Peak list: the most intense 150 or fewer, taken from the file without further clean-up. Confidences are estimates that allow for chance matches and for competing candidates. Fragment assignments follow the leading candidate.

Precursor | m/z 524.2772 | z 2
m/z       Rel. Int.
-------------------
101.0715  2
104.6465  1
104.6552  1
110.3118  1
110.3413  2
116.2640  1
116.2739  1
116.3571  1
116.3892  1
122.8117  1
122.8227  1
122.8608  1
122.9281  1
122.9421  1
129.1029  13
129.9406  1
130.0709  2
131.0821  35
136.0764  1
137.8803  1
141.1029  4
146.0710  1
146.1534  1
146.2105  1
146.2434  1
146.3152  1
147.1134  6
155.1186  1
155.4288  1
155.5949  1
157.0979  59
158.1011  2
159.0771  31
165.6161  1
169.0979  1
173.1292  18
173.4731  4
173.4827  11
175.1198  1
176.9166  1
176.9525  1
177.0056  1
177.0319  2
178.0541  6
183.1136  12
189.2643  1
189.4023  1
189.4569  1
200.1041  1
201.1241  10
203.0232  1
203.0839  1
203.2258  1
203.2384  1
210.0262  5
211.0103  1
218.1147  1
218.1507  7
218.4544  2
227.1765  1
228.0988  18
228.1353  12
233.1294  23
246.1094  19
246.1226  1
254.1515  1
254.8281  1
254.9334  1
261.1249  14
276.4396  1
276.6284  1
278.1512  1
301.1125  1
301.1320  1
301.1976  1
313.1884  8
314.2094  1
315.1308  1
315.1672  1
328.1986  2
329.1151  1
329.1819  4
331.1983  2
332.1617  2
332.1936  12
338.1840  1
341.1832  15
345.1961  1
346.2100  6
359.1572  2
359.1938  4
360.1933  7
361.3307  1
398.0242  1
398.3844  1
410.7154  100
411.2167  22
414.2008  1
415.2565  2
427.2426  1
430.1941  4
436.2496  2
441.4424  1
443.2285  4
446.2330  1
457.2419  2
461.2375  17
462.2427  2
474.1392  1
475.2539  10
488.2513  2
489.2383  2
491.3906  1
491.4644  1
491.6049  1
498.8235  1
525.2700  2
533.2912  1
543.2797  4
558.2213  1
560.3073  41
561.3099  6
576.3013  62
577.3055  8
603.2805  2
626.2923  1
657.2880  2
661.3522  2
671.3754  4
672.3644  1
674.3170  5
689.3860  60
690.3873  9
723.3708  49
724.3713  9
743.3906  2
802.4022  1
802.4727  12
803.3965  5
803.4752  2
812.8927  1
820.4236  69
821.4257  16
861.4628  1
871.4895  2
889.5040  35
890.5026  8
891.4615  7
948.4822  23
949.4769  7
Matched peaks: 410.7154 (y7^2+) | 820.4236 (y7) | 157.0979 (b2) | 723.3708 (y6) | 560.3073 (y5) | 233.1294 (int PY-28) | 948.4822 (y9) | 411.2167 (y7^2+ isotope) | 461.2375 (y4) | 821.4257 (y7 isotope) | 261.1249 (int PY) | 129.1029 (a2) | 332.1936 (y3) | 228.1353 (b3) | 201.1241 (y2-17) | 724.3713 (y6 isotope) | 360.1933 (int PYV) | 218.1507 (y2) | 891.4615 (y8) | 147.1134 (y1) | 561.3099 (y5 isotope) | 674.3170 (int PYVENA) | 803.3965 (y7-17) | 543.2797 (y5-17) | 141.1029 (int AP-28) | 443.2285 (y4-18) | 489.2383 (int PYVE) | 603.2805 (int PYVEN) | 332.1617 (int APY) | 158.1011 (b2 isotope) | 488.2513 (b5) | 462.2427 (y4 isotope) | 136.0764 (imm Y) | 169.0979 (int AP) | 446.2330 (y8^2+) | 414.2008 (int VENA) | 315.1308 (int ENA) | 315.1672 (y3-17)
Interpretation: VGAPYVENAK
P(correct): 99%
Modified residues: none
Monoisotopic mass: 1046.5397 Da
Matched intensity: 52%
Bonds covered: 9 of 9
Measured neutral mass: 1046.540 Da
Order taken from the database: none
Likely co-fragmented peptide: SASLITEQAK (2+, m/z 524.29): 159.0771 (b2) | 246.1094 (b3) | 346.2100 (y3) | 359.1938 (b4) | 475.2539 (y4) | 576.3013 (y5) | 689.3860 (y6) | 802.4727 (y7) | 889.5040 (y8)

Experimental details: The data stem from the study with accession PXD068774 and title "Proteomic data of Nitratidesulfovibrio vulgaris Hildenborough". The sample analysed here came from Nitratidesulfovibrio vulgaris str. Hildenborough. The proteins underwent trypsin digestion. MS2 spectra: HCD, acquired on Orbitrap Fusion.